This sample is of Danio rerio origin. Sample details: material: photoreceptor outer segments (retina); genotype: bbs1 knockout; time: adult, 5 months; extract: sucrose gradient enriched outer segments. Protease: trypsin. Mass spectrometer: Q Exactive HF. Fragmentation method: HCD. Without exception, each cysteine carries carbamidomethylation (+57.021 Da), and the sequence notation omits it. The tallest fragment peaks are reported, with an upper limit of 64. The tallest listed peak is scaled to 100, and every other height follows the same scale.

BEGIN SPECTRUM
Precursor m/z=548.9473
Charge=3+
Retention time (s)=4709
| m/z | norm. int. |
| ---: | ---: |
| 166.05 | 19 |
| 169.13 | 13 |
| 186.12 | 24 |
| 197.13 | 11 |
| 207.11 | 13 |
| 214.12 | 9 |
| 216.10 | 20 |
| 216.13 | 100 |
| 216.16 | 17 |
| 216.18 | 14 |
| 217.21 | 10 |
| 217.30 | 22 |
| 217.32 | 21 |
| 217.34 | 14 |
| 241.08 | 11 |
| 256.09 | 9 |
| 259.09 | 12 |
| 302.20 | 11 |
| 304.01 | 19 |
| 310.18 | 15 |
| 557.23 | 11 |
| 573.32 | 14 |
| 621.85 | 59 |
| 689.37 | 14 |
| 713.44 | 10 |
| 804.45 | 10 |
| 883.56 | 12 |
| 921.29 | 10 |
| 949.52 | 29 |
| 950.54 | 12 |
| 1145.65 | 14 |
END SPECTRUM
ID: GSEEPPVFLELHYK
Confidence: 90%
Modifications: none
Molecular formula: C77H113N17O23
Share of listed intensity explained: 27%
Bonds covered: 5 of 13
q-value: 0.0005
Protein's organism: Danio rerio
Measured neutral mass: 1643.820 Da
Peak identities: 310.18 -> y(2), 689.37 -> y(5), 949.52 -> y(7), 1145.65 -> y(9), 573.32 -> y(9)++, 621.85 -> y(10)++, 256.09 -> b(3)-H2O